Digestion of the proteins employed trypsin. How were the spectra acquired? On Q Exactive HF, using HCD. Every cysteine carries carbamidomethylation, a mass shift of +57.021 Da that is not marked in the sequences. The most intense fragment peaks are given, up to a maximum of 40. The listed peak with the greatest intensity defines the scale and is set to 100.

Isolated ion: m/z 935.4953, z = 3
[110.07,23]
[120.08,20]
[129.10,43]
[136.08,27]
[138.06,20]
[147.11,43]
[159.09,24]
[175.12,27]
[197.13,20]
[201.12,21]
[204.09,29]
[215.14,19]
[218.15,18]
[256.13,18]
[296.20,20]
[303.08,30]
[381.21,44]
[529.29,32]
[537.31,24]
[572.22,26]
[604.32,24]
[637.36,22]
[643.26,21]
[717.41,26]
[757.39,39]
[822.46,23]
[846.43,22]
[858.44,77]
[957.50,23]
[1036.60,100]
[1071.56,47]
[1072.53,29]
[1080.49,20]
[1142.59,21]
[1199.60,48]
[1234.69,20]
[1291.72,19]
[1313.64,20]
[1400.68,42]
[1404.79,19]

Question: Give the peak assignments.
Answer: 129.10: y1-H2O, 136.08: Imm-Y, 147.11: y1, 159.09: Imm-W, 197.13: int PV, 201.12: y2-NH3, 215.14: int LT, 218.15: y2, 256.13: int PTG, 381.21: y3, 529.29: b4, 537.31: y5, 637.36: b12-H2O(2+), 757.39: y7, 822.46: b7, 858.44: y8, 957.50: y9, 1036.60: b9, 1071.56: y10, 1142.59: y11, 1199.60: y12, 1234.69: b11, 1291.72: b12, 1313.64: y13, 1400.68: y14, 1404.79: b13

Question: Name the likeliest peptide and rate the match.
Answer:
  VSWRPPVLTPTGLSNGANVTGYGVYAK, probability 99%

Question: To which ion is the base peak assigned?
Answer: That's b9 at m/z 1036.60, in other words the first 9 residues (VSWRPPVLT), charge 1+.

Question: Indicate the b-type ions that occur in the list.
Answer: b4, b7, b9, b11, b12 and b13.

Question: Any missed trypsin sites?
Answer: No missed cleavages.

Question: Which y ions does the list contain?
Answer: y1, y2, y3, y5, y7, y8, y9, y10, y11, y12, y13 and y14.